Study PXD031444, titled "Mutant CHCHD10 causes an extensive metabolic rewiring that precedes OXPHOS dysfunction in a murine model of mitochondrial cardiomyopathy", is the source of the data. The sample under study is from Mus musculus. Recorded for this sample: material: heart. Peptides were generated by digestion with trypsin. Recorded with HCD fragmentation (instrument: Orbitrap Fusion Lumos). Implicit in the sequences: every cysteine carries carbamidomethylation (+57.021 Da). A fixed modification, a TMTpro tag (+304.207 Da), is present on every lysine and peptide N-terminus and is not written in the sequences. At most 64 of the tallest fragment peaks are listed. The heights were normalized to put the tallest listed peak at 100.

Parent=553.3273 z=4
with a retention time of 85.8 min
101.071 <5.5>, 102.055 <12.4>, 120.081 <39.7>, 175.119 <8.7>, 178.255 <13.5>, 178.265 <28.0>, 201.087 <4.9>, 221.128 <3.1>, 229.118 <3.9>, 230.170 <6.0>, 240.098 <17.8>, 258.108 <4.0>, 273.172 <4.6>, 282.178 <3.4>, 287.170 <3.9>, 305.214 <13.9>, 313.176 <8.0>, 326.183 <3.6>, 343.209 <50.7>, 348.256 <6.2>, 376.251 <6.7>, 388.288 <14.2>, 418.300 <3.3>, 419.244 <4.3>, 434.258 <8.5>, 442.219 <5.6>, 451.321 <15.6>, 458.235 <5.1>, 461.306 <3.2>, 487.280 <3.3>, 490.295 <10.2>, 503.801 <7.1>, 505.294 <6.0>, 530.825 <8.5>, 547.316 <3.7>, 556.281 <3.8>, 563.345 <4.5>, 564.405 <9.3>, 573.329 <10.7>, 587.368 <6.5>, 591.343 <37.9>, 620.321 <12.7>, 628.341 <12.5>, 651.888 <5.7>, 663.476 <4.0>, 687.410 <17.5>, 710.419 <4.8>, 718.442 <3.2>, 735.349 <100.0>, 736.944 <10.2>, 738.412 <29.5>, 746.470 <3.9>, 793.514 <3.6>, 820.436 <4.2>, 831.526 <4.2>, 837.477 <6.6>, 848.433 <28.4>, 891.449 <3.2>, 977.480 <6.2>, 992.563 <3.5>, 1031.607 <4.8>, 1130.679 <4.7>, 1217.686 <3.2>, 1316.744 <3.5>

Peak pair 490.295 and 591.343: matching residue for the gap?
Gap of 101.048 observed, consistent with residue mass 101.048 for threonine (T).

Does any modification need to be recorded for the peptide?
None.

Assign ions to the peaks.
y1 175.119
y3 343.209
y4 458.235
y6 628.341
y7²⁺ 530.825
y8²⁺ 587.368
y9²⁺ 651.888
y10²⁺ 687.410
y11²⁺ 736.944
b1 376.251
b2 490.295
b3 591.343
b4 738.412
b5 837.477
y3-NH3 326.183
b3-H2O 573.329
a1 348.256
a3 563.345
a4 710.419
AE internal 201.087
LD internal 229.118
KGLD internal 718.442
AELK internal 746.470
Imm-E 102.055
Imm-F 120.081
tag ion 305.214

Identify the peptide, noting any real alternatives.
ANTFVAELKGLDPAR
Confidence in the match: confident

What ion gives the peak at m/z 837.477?
That peak, m/z 837.477, is b5: the first 5 residues (ANTFV), charge 1+.

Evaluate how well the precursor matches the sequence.
Theory gives m/z 553.3252; the error is then +3.8 ppm.